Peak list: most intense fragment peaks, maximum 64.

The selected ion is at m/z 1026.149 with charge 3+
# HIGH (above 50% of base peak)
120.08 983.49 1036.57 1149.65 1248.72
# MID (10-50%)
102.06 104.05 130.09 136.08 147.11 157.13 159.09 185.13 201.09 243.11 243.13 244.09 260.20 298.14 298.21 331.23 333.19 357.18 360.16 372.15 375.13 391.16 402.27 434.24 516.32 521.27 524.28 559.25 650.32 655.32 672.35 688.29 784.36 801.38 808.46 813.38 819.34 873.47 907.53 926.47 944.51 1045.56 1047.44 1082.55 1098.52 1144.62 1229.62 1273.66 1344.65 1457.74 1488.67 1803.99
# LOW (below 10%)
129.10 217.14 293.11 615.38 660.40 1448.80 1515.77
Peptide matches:
1) ALLENMEPAEFGGEMIDFVGLYESTWK: secure
Elemental formula: C140H206N30O44S2
Theoretical neutral mass: 3075.4246 Da
Matched intensity: 60%
Bonds covered: 17 of 26
Protein match: Cysteine desulfurase SufS (sufS, O32164)
Position in protein: 239-265
Observed mass: 3075.425 Da
Order not shown by the fragments: A1-L2, E4-E7, P8-E10, F11-E14
Peak annotations: imm E 102.06; imm M 104.05; imm F 120.08; y1-H2O+ 129.10; y1-NH3+ 130.09; imm Y 136.08; y1+ 147.11; a2+ 157.13; imm W 159.09; b2+ 185.13; int(AE) 201.09; int(LE) 243.13; int(EN) 244.09; int(YE) 293.11; int(EPA) 298.14; b3+ 298.21; y2+ 333.19; int(LEN) 357.18; int(MID) 360.16; int(ENM) 375.13; int(EFGG) 391.16; y3+ 434.24; y4+ 521.27; b5-NH3+ 524.28; int(PAEFGG) 559.25; y5+ 650.32; b6-NH3+ 655.32; b7-NH3+ 784.36; b7+ 801.38; y6+ 813.38; y7+ 926.47; y8+ 983.49; y9+ 1082.55; b10+ 1098.52; y10+ 1229.62; y11+ 1344.65; y12+ 1457.74; b14+ 1488.67

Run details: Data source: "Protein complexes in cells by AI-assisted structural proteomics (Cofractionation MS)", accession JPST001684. Organism(s): Bacillus subtilis subsp. subtilis str. 168. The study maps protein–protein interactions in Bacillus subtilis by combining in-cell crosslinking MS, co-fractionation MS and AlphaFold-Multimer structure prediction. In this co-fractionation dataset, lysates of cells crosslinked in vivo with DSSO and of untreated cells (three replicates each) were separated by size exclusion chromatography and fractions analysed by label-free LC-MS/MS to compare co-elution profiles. Proteins were cut into peptides with trypsin. Spectra were acquired on Q Exactive.